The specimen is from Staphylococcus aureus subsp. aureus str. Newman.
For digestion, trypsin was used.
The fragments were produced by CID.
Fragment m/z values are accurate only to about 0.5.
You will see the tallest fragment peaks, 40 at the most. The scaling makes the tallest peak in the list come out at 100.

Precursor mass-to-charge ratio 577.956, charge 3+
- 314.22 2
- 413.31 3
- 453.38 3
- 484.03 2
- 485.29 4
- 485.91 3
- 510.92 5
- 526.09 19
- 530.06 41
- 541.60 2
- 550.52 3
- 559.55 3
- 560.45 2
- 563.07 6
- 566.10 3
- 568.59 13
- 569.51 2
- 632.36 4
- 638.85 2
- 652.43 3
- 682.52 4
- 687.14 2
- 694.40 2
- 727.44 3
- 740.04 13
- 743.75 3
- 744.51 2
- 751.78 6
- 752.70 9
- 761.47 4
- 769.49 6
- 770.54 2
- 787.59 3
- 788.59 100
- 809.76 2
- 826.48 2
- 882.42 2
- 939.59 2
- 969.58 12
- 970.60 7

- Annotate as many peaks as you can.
  453.38: y7^2 | 510.92: y8^2 | 568.59: y9^2 | 682.52: y11^2 | 740.04: y12^2 | 788.59: y13^2 | 526.09: y13^3 | 743.75: b12^2

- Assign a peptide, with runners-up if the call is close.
  [+57.0215]-VPDDLDDFNREIVK 0.85

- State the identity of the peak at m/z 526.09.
  Ion y13^3 is the peak at m/z 526.09: the last 13 residues (PDDLDDFNREIVK), charge 3+.

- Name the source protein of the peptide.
  Uncharacterized protein SAV1875 (SAV1875, P0A0K0), residues 155 to 168.

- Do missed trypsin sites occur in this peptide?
  Number missed: 1, directly after R10.

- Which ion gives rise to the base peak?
  The peak at m/z 788.59 is y13^2: the last 13 residues (PDDLDDFNREIVK), charge 2+.